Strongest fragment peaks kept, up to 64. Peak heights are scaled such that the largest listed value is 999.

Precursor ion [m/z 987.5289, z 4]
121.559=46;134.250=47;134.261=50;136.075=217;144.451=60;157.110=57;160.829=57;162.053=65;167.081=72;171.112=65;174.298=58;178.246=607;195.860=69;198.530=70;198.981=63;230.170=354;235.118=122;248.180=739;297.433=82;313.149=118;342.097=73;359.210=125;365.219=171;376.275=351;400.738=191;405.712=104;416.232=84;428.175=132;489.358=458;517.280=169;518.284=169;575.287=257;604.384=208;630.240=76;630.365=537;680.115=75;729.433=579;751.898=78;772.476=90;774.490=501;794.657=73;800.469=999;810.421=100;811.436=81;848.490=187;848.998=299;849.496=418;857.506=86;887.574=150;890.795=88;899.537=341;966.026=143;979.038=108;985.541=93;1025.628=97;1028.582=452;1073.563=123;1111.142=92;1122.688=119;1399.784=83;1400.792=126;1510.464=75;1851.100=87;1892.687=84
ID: (tmt)-DATNVGDEGGFAPNILENSEALELVK(tmt)EAIDK(tmt) as its M+1 isotope (55%)
Measured neutral mass: 3946.086 Da (M+1 peak)
Annotation:
230.17 cleaved tag
376.28 y1
899.54 y12-H2O²⁺
604.38 y3
518.28 b3+i
517.28 b3
416.23 b2

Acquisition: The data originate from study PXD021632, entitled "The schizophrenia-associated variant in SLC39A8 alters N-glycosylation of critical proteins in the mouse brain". Recorded for this sample: organism: Mus musculus; material: cerebral cortex; time: adult; extract: N-glycopeptides (HILIC and multi-lectin enrichment, PNGase F deglycosylated); fraction: 11. Proteins were proteolysed with trypsin. Run on Orbitrap Fusion Lumos, fragmented with HCD.